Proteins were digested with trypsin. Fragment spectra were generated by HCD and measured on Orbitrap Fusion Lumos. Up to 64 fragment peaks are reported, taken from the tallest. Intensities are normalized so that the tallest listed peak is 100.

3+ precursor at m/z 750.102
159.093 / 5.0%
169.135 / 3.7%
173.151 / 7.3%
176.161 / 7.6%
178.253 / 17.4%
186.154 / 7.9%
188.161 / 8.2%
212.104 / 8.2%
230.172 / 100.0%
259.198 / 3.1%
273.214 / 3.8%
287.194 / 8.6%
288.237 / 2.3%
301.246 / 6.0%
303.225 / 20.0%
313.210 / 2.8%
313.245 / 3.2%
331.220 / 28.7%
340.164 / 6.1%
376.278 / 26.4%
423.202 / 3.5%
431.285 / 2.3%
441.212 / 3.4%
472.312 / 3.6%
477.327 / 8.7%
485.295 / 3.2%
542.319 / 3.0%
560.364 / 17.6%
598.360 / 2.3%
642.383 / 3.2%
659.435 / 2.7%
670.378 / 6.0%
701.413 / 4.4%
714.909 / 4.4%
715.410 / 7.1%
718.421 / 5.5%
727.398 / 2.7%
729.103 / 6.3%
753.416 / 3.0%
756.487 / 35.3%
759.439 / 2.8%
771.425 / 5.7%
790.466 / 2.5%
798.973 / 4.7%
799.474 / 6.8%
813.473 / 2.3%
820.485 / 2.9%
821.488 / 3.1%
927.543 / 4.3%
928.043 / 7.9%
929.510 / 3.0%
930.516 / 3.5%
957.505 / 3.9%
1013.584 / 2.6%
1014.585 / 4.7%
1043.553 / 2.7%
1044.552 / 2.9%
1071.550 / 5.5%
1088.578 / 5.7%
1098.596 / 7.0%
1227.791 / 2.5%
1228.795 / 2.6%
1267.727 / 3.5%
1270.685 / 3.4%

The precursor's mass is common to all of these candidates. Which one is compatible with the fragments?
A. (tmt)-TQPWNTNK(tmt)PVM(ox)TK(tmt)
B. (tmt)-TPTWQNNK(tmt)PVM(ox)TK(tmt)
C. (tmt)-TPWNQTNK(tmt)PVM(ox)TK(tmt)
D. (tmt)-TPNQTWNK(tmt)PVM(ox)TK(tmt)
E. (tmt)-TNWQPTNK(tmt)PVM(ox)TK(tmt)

Final answer: D, (tmt)-TPNQTWNK(tmt)PVM(ox)TK(tmt).

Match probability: 0.99
Ion assignments: tag ion at 230.172 | y(5)-CH4SO at 756.487 | b(1) at 331.220 | y(1) at 376.278 | a(1) at 303.225 | y(3)-CH4SO at 560.364 | y(2) at 477.327 | b(8)++ isotope at 715.410 | internal PNQ at 340.164 | b(4) at 670.378 | b(5) at 771.425 | b(7) at 1071.550 | imm(W) at 159.093 | b(8)++ at 714.909 | b(6) at 957.505 | a(6) isotope at 930.516 | internal PNQT at 441.212 | a(4) at 642.383 | a(6) at 929.510 | b(5)-H2O at 753.416 | b(3) at 542.319 | y(5) at 820.485 | a(7) isotope at 1044.552 | internal TWNK(tmt) at 759.439 | y(4)-CH4SO at 659.435 | a(7) at 1043.553 | y(7)-CH4SO isotope at 1228.795 | y(7)-CH4SO at 1227.791